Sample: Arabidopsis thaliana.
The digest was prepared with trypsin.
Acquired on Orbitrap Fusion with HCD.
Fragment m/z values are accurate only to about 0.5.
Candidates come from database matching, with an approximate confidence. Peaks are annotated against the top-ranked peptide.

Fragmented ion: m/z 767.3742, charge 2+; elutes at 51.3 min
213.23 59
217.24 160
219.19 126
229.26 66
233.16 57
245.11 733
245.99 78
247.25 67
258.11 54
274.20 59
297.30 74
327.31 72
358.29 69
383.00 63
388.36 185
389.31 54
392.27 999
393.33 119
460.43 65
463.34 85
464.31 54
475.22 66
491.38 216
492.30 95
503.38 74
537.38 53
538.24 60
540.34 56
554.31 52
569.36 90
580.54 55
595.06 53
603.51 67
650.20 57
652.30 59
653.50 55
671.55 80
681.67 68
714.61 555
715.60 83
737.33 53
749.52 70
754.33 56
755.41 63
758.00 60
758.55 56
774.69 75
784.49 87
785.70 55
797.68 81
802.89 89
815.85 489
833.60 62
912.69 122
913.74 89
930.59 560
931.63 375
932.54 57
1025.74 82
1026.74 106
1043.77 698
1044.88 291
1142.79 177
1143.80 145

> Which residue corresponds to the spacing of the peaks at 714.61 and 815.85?
The peaks are 101.24 apart, matching threonine (T) with residue mass 101.05.

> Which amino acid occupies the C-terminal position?
K (lysine).

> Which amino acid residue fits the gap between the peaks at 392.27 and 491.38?
The two peaks differ by 99.11; this matches valine (V), residue mass 99.07.

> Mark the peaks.
388.36 = y4 | 503.38 = y5 +D | 714.61 = y7 +PN | 815.85 = y8 +T | 930.59 = y9 +D | 1043.77 = y10 +I | 1142.79 = y11 +V | 245.11 = b2 +DE | 392.27 = b3 +F | 491.38 = b4 +V | 797.68 = y8-H2O | 912.69 = y9-H2O | 1025.74 = y10-H2O | 1026.74 = y10-NH3 | 217.24 = a2 | 463.34 = a4 | 758.55 = p-H2O++ | 389.31 = y4 isotope | 393.33 = b3 isotope | 492.30 = b4 isotope | 715.60 = y7 isotope | 913.74 = y9-H2O isotope | 931.63 = y9 isotope | 1044.88 = y10 isotope | 1143.80 = y11 isotope

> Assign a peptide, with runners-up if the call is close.
1. DEFVIDTPNDGAIK (0.99)

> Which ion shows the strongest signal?
The signal at m/z 392.27 is annotated b3: the first 3 residues (DEF), charge 1+.